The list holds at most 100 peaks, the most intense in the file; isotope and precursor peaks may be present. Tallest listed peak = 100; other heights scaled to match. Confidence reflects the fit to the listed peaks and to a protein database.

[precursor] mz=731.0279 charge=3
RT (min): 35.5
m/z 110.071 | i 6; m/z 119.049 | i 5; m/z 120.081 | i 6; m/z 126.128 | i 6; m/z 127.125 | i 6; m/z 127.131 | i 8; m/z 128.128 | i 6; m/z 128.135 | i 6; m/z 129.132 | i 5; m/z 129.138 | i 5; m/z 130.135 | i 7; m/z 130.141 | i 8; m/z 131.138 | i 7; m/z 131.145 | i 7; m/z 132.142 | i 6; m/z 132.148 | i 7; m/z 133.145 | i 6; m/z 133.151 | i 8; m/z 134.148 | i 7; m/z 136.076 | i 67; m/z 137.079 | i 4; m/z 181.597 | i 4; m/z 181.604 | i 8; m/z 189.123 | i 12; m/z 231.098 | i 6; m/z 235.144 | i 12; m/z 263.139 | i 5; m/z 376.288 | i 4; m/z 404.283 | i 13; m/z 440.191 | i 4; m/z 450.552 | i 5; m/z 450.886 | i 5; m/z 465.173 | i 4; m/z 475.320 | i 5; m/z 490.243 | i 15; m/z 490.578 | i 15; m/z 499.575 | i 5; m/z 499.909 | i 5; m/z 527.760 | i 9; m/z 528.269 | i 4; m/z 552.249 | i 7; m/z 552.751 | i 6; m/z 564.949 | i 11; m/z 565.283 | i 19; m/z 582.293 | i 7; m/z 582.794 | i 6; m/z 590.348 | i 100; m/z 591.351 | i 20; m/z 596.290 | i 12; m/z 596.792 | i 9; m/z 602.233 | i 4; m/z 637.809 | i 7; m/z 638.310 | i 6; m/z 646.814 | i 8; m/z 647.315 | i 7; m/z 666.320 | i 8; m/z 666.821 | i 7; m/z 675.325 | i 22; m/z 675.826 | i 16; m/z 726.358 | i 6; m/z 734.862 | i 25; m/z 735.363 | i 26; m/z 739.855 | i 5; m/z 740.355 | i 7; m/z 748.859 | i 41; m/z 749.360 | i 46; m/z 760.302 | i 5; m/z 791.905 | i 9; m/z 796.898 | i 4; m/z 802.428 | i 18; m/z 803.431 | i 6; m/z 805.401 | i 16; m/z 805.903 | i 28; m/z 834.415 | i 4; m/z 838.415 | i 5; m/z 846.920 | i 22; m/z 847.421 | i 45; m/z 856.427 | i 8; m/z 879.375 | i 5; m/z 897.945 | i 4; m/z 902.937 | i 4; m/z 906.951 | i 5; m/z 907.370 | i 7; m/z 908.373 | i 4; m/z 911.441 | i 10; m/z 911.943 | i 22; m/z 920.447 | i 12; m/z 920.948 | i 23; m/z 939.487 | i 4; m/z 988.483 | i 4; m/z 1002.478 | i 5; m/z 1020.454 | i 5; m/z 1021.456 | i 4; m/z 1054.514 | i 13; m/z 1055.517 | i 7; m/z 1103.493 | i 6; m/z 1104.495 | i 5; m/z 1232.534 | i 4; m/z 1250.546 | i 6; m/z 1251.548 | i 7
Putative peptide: [+304.2071]-VADPDHDHTGFLTEYVA
Probability: 0.99
Close rivals: none close
Theoretical neutral mass: 2190.0554 Da
Error: +2.9 ppm
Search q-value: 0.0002
Measured neutral mass: 2190.062 Da
Termini: one end was not made by the enzyme
Order not fixed by the main ion series: P4-D5, T13-E14, V16-A17
Fragment ions:
- H immonium, 110.071
- F immonium, 120.081
- reporter ion, 126.128
- reporter ion, 127.125
- reporter ion, 127.131
- reporter ion, 128.128
- reporter ion, 128.135
- reporter ion, 129.132
- reporter ion, 129.138
- reporter ion, 130.135
- reporter ion, 130.141
- reporter ion, 131.138
- reporter ion, 131.145
- reporter ion, 132.142
- reporter ion, 132.148
- reporter ion, 133.145
- reporter ion, 133.151
- reporter ion, 134.148
- Y immonium, 136.076
- Y immonium iso1, 137.079
- y2, 189.123
- internal TE, 231.098
- internal YV-CO, 235.144
- internal YV, 263.139
- a1, 376.288
- b1, 404.283
- internal DPDH, 465.173
- b2, 475.320
- b7++, 527.760
- b3, 590.348
- b3 iso1, 591.351
- b8++, 596.290
- b8++ iso1, 596.792
- internal PDHDH, 602.233
- b9-H2O++, 637.809
- b9-H2O++ iso1, 638.310
- b9++, 646.814
- b9++ iso1, 647.315
- b10-H2O++, 666.320
- b10-H2O++ iso1, 666.821
- b10++, 675.325
- b10++ iso1, 675.826
- b11-H2O++, 739.855
- b11-H2O++ iso1, 740.355
- b11++, 748.859
- b11++ iso1, 749.360
- b5, 802.428
- b5 iso1, 803.431
- b12++, 805.401
- b12++ iso1, 805.903
- b13-H2O++, 846.920
- b13-H2O++ iso1, 847.421
- b14-H2O++, 911.441
- b14++, 920.447
- b14++ iso1, 920.948
- b6, 939.487
- b7, 1054.514
- b7 iso1, 1055.517

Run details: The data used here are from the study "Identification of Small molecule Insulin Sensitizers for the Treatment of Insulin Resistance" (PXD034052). Sampled organism(s): Mus musculus. The sample: multiplex: pooled TMTpro-16plex channels of mixed experimental conditions. Peptides were generated by digestion with trypsin. Fragmentation by HCD; spectra measured on Orbitrap Eclipse.